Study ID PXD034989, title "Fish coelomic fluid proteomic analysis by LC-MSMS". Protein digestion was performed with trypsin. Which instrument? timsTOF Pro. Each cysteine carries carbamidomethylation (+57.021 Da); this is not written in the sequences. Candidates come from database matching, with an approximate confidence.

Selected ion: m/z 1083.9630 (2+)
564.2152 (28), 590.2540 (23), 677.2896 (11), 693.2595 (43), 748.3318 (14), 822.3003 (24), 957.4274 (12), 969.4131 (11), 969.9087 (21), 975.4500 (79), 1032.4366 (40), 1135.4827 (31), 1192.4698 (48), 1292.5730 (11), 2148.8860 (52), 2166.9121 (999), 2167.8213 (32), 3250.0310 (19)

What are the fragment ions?
2166.91 p
975.45 b9
1192.47 y10
693.26 y6
1032.44 y9
1135.48 b10
564.22 y5
822.30 y7
590.25 b5
969.91 y17²⁺+i
748.33 b7
969.41 y17²⁺
677.29 b6

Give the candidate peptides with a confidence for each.
TQSCISAQVCPLEEGCGDR [confident, 99%]